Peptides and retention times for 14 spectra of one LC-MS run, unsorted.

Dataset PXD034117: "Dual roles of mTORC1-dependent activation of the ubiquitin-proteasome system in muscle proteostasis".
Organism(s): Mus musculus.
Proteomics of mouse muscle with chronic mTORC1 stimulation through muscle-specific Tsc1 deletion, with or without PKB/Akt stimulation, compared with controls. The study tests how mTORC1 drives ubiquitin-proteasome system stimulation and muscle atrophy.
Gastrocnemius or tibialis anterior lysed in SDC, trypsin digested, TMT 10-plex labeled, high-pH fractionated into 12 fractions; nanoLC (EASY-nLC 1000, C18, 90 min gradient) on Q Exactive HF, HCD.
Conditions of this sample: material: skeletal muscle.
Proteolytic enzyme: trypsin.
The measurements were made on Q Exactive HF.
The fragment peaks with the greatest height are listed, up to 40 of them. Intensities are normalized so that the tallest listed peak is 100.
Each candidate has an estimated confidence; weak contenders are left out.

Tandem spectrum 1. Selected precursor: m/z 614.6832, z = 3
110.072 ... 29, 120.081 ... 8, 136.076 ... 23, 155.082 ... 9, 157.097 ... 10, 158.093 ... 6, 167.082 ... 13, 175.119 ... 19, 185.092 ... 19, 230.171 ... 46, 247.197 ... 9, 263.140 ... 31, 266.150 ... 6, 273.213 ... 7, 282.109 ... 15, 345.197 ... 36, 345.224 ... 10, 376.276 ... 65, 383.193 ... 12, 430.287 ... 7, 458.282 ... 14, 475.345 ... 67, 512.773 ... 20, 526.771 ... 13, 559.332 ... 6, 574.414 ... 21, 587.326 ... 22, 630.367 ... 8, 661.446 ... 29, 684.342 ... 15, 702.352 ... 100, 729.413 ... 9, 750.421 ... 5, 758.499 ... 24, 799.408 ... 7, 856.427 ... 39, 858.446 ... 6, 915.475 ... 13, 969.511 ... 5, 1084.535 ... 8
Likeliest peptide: (tmt)-DLEDPGIDPSVVK(tmt)
Confidence: 99%
Alternative assignments: none found
Annotated peaks: 155.082 internal PG; 157.097 internal PS-CO; 167.082 internal PS-H2O; 185.092 internal PS; 230.171 cleaved tag; 345.197 b1; 376.276 y1; 383.193 internal DPGI; 430.287 a2; 458.282 b2; 475.345 y2; 559.332 a3; 574.414 y3; 587.326 b3; 661.446 y4; 684.342 b4-H2O; 702.352 b4; 758.499 y5; 799.408 b5; 856.427 b6; 969.511 b7; 1084.535 b8
Elution time: 61.0 minutes

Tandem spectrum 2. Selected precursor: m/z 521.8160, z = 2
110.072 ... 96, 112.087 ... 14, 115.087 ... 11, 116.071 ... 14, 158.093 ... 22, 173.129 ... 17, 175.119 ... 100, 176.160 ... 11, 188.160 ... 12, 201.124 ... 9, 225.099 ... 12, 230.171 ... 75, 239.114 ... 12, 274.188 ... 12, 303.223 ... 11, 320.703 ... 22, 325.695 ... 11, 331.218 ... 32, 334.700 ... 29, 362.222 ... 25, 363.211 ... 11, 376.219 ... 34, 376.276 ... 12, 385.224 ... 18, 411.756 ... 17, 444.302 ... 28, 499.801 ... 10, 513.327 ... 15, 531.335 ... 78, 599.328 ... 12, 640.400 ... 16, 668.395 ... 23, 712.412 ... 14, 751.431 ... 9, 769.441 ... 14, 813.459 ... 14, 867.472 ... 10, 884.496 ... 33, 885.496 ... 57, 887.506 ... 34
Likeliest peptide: (tmt)-TLSHTVR
Confidence: 99%
Alternative assignments: none found
Annotated peaks: 110.072 H immonium; 112.087 R-NH3 immonium; 158.093 y1-NH3; 173.129 internal LS-CO; 175.119 y1; 201.124 internal LS; 225.099 internal SH; 230.171 cleaved tag; 239.114 internal HT; 274.188 y2; 303.223 a1; 325.695 b4-H2O^2; 331.218 b1; 334.700 b4^2; 376.219 b5-H2O^2; 385.224 b5^2; 444.302 b2; 513.327 b3-H2O; 531.335 b3; 599.328 y5; 640.400 a4; 668.395 b4; 712.412 y6; 751.431 b5-H2O; 769.441 b5
Elution time: 18.6 minutes

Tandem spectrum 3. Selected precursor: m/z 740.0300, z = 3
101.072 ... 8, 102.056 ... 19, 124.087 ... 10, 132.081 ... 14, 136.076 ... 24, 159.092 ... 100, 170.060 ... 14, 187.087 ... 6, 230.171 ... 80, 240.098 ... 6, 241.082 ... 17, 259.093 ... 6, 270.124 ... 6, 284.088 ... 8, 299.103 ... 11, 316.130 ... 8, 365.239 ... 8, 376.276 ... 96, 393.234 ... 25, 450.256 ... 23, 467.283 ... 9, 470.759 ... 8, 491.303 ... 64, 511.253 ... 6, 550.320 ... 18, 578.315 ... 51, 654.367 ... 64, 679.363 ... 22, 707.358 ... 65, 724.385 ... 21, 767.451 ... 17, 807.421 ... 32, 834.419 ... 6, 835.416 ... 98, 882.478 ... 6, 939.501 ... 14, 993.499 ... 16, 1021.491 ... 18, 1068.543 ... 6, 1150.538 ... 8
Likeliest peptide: (tmt)-YGQEQWEEGDLYDK(tmt)
Confidence: 99%
Alternative assignments: none found
Annotated peaks: 101.072 Q immonium; 102.056 E immonium; 136.076 Y immonium; 159.092 W immonium; 230.171 cleaved tag; 241.082 internal EE-H2O; 259.093 internal EE; 316.130 internal WE; 365.239 a1; 376.276 y1; 393.234 b1; 450.256 b2; 491.303 y2; 550.320 a3; 578.315 b3; 654.367 y3; 679.363 a4; 707.358 b4; 767.451 y4; 807.421 a5; 835.416 b5; 882.478 y5; 939.501 y6; 993.499 a6; 1021.491 b6; 1068.543 y7; 1150.538 b7
Elution time: 54.0 minutes

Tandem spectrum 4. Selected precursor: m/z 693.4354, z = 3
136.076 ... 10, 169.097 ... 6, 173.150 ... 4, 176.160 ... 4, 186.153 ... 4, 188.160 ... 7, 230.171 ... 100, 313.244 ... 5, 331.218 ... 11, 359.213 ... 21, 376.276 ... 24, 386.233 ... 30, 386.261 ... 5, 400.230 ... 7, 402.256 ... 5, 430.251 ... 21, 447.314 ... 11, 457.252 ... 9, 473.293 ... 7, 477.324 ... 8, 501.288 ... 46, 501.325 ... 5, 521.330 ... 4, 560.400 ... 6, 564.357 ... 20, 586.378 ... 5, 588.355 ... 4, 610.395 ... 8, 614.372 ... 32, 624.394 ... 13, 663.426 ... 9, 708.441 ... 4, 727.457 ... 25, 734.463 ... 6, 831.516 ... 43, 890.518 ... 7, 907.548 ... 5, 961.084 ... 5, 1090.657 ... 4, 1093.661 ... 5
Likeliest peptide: (tmt)-EAAILYK(tmt)PAVSTK(tmt)
Confidence: 99%
Alternative assignments: none found
Annotated peaks: 136.076 Y immonium; 169.097 internal PA; 230.171 cleaved tag; 331.218 a1; 359.213 b1; 376.276 y1; 402.256 a2; 430.251 b2; 473.293 a3; 477.324 y2; 501.288 b3; 521.330 internal YK(tmt); 564.357 y3; 586.378 y7-NH3^2; 614.372 b4; 624.394 b7^2; 663.426 y4; 708.441 b9^2; 727.457 b5; 734.463 y5; 831.516 y6; 890.518 b6
Elution time: 47.9 minutes

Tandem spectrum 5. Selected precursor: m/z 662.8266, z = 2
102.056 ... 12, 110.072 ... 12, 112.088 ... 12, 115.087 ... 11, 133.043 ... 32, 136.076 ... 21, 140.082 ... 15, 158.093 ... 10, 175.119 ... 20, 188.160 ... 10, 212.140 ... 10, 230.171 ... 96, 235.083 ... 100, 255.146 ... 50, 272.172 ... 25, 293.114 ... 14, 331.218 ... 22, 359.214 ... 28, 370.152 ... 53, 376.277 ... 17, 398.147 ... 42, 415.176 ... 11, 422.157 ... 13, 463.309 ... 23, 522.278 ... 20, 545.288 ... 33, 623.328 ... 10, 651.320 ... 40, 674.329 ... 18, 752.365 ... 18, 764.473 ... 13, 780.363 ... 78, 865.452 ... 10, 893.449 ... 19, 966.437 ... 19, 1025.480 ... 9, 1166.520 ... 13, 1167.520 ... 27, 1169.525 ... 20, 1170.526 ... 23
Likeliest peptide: (tmt)-EYEELC(cam)PR
Confidence: 99%
Alternative assignments: none found
Annotated peaks: 102.056 E immonium; 112.088 R-NH3 immonium; 133.043 C(cam) immonium; 136.076 Y immonium; 158.093 y1-NH3; 175.119 y1; 230.171 cleaved tag; 255.146 y2-NH3; 272.172 y2; 293.114 internal YE; 331.218 a1; 359.214 b1; 415.176 y3-NH3; 422.157 internal YEE; 522.278 b2; 545.288 y4; 623.328 a3; 651.320 b3; 674.329 y5; 752.365 a4; 780.363 b4; 865.452 a5; 893.449 b5; 966.437 y7
Elution time: 32.3 minutes

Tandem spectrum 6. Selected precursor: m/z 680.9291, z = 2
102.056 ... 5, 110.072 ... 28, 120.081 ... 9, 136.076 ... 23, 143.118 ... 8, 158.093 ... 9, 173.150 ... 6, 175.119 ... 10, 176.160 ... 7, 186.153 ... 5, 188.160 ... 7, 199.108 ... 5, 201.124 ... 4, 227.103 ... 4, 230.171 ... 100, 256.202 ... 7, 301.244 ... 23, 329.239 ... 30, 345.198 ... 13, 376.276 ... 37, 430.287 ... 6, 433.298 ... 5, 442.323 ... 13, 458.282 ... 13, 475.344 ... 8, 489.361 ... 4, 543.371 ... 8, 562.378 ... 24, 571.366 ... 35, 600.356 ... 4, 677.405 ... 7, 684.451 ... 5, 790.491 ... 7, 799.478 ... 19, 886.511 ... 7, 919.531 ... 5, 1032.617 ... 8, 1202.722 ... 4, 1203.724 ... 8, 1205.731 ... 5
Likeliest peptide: (tmt)-VLELDSVK(tmt)
Confidence: 99%
Alternative assignments: none found
Annotated peaks: 102.056 E immonium; 230.171 cleaved tag; 301.244 a1; 329.239 b1; 376.276 y1; 442.323 b2; 475.344 y2; 543.371 a3; 562.378 y3; 571.366 b3; 677.405 y4; 684.451 b4; 790.491 y5; 799.478 b5; 886.511 b6; 919.531 y6; 1032.617 y7
Elution time: 61.8 minutes

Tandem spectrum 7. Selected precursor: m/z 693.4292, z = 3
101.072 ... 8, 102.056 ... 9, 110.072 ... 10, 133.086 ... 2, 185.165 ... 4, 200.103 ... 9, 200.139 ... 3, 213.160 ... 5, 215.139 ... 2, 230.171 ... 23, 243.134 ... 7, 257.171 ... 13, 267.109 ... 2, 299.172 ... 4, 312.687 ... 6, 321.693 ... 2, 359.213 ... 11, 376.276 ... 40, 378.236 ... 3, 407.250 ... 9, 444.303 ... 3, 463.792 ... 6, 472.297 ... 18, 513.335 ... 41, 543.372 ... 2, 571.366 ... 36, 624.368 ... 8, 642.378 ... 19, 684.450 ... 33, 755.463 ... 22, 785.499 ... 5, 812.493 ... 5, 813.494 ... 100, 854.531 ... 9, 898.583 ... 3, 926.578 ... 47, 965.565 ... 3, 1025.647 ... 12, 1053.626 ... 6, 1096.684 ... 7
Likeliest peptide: (tmt)-EIVLELVAQVLEHK(tmt)
Confidence: 99%
Alternative assignments: none found
Annotated peaks: 101.072 Q immonium; 102.056 E immonium; 110.072 H immonium; 185.165 internal IV-CO; 200.103 internal AQ; 213.160 internal IV; 215.139 internal LE-CO; 230.171 cleaved tag; 243.134 internal LE; 257.171 y2^2; 267.109 internal EH; 299.172 internal VAQ; 312.687 y3-H2O^2; 321.693 y3^2; 359.213 b1; 376.276 y1; 378.236 y4^2; 444.303 a2; 472.297 b2; 513.335 y2; 543.372 a3; 571.366 b3; 624.368 y3-H2O; 642.378 y3; 684.450 b4; 755.463 y4; 785.499 a5; 813.494 b5; 854.531 y5; 898.583 a6; 926.578 b6; 965.565 y6-NH3; 1025.647 b7; 1053.626 y7; 1096.684 b8
Elution time: 99.7 minutes

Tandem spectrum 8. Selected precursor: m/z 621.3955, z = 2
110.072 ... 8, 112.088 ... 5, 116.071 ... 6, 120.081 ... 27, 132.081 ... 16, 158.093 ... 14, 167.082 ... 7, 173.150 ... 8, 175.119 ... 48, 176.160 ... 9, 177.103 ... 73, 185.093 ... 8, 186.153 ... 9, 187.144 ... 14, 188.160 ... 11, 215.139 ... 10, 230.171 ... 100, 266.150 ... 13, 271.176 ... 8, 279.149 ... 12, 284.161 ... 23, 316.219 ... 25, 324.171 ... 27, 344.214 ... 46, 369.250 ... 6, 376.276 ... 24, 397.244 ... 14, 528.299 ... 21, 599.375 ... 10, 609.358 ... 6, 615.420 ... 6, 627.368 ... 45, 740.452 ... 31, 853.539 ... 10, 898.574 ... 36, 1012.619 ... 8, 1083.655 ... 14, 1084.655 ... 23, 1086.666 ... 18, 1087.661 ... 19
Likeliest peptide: (tmt)-NPSVLLTLR
Confidence: 99%
Alternative assignments: none found
Annotated peaks: 112.088 R-NH3 immonium; 158.093 y1-NH3; 175.119 y1; 230.171 cleaved tag; 266.150 internal PSV-H2O; 271.176 y2-NH3; 284.161 internal PSV; 316.219 a1; 344.214 b1; 397.244 internal PSVL; 528.299 b3; 599.375 a4; 609.358 b4-H2O; 615.420 y5; 627.368 b4; 740.452 b5; 853.539 b6; 898.574 y8
Elution time: 59.8 minutes

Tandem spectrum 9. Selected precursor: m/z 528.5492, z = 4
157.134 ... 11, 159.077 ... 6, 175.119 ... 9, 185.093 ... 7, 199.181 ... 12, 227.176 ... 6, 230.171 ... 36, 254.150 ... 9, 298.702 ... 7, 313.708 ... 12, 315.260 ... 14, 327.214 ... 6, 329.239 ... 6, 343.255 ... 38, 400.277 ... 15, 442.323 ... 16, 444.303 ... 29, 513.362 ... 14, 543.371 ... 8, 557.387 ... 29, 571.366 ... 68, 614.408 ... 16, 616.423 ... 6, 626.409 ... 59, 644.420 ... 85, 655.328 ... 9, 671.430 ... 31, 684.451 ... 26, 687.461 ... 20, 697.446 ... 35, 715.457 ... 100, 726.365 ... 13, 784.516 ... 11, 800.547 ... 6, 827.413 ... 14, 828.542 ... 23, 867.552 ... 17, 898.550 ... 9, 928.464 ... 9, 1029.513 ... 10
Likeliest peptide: (tmt)-IVEIVDAITTTAQSHQR
Confidence: 99%
Alternative assignments: none found
Annotated peaks: 175.119 y1; 230.171 cleaved tag; 315.260 a1; 343.255 b1; 442.323 b2; 543.371 a3; 571.366 b3; 655.328 y5; 684.451 b4; 726.365 y6; 827.413 y7; 898.550 b6; 928.464 y8; 1029.513 y9
Elution time: 83.9 minutes

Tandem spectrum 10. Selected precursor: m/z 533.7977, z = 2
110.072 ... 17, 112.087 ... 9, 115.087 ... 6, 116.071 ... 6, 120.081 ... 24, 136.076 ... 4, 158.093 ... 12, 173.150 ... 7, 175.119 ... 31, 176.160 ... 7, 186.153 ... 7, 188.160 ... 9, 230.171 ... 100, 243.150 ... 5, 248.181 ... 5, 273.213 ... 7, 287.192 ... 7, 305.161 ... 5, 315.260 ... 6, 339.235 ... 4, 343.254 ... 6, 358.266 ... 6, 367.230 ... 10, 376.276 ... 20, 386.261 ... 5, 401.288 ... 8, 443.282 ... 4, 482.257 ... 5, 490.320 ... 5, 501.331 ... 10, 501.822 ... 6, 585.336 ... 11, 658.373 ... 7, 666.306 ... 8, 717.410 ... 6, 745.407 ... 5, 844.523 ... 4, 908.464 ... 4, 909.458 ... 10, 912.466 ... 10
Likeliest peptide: (tmt)-GVGASGSFR
Confidence: 99%
Alternative assignments: none found
Annotated peaks: 112.087 R-NH3 immonium; 120.081 F immonium; 158.093 y1-NH3; 175.119 y1; 230.171 cleaved tag; 287.192 b1; 305.161 y2-NH3; 358.266 a2; 386.261 b2; 443.282 b3; 658.373 b6; 717.410 a7; 745.407 b7
Elution time: 24.1 minutes

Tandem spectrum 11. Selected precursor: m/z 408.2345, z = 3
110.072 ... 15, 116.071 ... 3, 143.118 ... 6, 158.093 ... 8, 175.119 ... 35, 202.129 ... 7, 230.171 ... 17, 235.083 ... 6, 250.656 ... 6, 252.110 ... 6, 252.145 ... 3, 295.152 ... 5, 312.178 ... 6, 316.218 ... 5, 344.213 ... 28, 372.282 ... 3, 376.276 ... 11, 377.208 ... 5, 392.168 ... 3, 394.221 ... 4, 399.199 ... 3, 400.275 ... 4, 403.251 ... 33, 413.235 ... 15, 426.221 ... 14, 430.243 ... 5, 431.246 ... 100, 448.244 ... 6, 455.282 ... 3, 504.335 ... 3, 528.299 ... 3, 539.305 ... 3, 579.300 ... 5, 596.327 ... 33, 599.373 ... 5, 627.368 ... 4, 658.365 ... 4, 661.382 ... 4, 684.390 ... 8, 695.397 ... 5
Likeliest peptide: (tmt)-NSPVGINHR
Confidence: 99%
Alternative assignments: none found
Annotated peaks: 110.072 H immonium; 158.093 y1-NH3; 175.119 y1; 230.171 cleaved tag; 252.110 internal NH; 295.152 y2-NH3; 312.178 y2; 316.218 a1; 344.213 b1; 403.251 a2; 413.235 b2-H2O; 426.221 y3; 431.246 b2; 528.299 b3; 539.305 y4; 579.300 y5-NH3; 596.327 y5; 599.373 a4; 627.368 b4; 684.390 b5; 695.397 y6
Elution time: 22.2 minutes

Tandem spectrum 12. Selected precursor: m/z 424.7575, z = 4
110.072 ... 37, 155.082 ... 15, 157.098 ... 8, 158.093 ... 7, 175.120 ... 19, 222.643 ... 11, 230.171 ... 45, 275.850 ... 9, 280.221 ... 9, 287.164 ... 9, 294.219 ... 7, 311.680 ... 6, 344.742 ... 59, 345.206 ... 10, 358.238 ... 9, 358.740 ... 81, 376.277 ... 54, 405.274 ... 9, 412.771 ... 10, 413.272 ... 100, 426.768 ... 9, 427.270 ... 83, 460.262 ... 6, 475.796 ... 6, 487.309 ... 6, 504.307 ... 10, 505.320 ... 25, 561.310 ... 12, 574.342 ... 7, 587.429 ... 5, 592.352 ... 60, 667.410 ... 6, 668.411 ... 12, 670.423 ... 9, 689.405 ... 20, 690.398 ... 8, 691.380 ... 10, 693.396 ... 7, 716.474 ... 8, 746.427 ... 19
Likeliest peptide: (tmt)-K(tmt)EHPGPSEK(tmt)
Confidence: 99%
Alternative assignments: none found
Annotated peaks: 110.072 H immonium; 155.082 internal PG; 230.171 cleaved tag; 294.219 b1^2; 345.206 y4^2; 358.740 b2^2; 376.277 y1; 427.270 b3^2; 475.796 b4^2; 487.309 y2-H2O; 504.307 b5^2; 505.320 y2; 574.342 y3-H2O; 587.429 b1; 592.352 y3; 689.405 y4; 716.474 b2; 746.427 y5
Elution time: 19.6 minutes

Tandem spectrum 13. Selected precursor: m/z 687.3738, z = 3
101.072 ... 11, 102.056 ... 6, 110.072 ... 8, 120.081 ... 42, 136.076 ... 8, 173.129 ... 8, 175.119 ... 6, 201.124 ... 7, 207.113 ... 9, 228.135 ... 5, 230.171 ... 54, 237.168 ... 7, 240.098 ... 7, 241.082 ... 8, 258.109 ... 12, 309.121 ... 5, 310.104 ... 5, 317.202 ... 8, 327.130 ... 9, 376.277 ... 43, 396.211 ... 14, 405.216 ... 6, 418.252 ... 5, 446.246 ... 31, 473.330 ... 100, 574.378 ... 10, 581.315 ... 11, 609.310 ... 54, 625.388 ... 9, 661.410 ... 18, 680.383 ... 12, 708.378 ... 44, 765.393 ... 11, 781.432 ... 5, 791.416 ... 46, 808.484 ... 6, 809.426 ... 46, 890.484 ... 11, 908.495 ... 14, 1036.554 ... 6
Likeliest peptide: (tmt)-SEYVTVQESFSTPK(tmt)
Confidence: 99%
Alternative assignments: none found
Annotated peaks: 101.072 Q immonium; 102.056 E immonium; 120.081 F immonium; 136.076 Y immonium; 173.129 internal VT-CO; 201.124 internal VT; 228.135 internal VQ; 230.171 cleaved tag; 237.168 y2^2; 240.098 internal QE-H2O; 258.109 internal QE; 317.202 b1; 376.277 y1; 418.252 a2; 446.246 b2; 473.330 y2; 574.378 y3; 581.315 a3; 609.310 b3; 661.410 y4; 680.383 a4; 708.378 b4; 781.432 a5; 791.416 b5-H2O; 808.484 y5; 809.426 b5; 890.484 b6-H2O; 908.495 b6; 1036.554 b7
Elution time: 57.6 minutes

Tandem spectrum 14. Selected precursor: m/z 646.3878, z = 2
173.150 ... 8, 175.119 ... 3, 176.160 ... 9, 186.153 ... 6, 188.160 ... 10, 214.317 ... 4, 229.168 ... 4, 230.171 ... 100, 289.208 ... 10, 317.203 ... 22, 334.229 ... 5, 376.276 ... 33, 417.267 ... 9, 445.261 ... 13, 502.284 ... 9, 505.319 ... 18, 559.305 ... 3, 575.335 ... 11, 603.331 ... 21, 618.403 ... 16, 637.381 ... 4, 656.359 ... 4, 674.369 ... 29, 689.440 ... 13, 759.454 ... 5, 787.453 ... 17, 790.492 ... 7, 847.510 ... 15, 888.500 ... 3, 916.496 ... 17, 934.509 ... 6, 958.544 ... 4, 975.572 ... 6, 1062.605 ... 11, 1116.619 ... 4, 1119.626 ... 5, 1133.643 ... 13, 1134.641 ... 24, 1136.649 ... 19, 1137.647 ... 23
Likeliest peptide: (tmt)-SQGTALEK(tmt)
Confidence: 99%
Alternative assignments: none found
Annotated peaks: 230.171 cleaved tag; 289.208 a1; 317.203 b1; 376.276 y1; 417.267 a2; 445.261 b2; 502.284 b3; 505.319 y2; 575.335 a4; 603.331 b4; 618.403 y3; 637.381 precursor-H2O^2; 656.359 b5-H2O; 674.369 b5; 689.440 y4; 759.454 a6; 787.453 b6; 790.492 y5; 847.510 y6; 888.500 a7; 916.496 b7; 958.544 y7-NH3; 975.572 y7
Elution time: 30.1 minutes